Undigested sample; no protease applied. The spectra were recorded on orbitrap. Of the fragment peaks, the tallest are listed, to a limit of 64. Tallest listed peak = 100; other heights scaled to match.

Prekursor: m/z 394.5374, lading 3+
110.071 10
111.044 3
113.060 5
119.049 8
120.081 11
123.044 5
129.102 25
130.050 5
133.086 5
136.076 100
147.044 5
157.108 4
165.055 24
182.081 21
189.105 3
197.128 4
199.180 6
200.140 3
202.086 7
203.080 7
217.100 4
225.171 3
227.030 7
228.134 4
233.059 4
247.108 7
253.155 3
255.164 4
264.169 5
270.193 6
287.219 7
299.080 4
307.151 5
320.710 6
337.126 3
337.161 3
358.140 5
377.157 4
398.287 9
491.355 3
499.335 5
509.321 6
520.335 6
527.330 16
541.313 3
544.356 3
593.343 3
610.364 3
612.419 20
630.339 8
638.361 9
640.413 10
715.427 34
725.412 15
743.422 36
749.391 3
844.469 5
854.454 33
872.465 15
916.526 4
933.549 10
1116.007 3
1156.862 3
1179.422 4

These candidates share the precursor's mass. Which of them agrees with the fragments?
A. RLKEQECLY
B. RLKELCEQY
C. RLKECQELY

Answer: B

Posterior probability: 0.99
Peak identities: 136.08 (imm(Y)); 743.42 (b(6)); 715.43 (a(6)); 854.45 (b(7)-H2O); 182.08 (y(1)); 612.42 (a(5)); 527.33 (b(4)); 725.41 (b(6)-H2O); 872.47 (b(7)); 640.41 (b(5)); 398.29 (b(3)); 320.71 (b(5) 2+); 270.19 (b(2)); 509.32 (b(4)-H2O); 499.34 (a(4)); 264.17 (b(4) 2+); 844.47 (a(7)); 255.16 (b(4)-H2O 2+); 233.06 (int CE); 217.10 (int LC); 189.11 (int LC-CO)